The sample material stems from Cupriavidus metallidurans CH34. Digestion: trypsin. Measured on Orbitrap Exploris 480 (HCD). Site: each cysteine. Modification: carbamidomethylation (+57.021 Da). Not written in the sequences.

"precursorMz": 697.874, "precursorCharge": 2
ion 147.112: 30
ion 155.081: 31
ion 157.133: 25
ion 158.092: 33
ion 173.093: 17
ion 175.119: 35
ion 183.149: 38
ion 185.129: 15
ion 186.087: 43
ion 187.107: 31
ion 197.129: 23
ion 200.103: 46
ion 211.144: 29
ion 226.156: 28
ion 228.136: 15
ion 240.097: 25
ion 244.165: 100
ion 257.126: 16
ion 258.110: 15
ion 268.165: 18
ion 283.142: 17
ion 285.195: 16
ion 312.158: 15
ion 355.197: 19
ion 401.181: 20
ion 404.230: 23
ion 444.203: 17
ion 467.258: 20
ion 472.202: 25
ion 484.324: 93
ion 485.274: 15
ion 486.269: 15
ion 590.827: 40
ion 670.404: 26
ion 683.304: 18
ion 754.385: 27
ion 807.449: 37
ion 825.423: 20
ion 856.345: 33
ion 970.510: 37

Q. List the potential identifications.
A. DVPIYHADPIVR (almost certain)

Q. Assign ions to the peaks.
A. y1 = 175.119, y4 = 484.324, y7 = 807.449, y7^2+ = 404.230, y8 = 970.510, y10^2+ = 590.827, b3 = 312.158, y1-17 = 158.092, a2 = 187.107

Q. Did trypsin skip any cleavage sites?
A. Zero missed sites.

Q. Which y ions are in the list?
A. y1, y4, y7, y8 and y10.

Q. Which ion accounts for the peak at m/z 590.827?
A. Ion y10^2+ is the peak at m/z 590.827: the last 10 residues (PIYHADPIVR), charge 2+.

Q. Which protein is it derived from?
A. NADH-quinone oxidoreductase (nuoG, Q1LPV7), residues 681 to 692.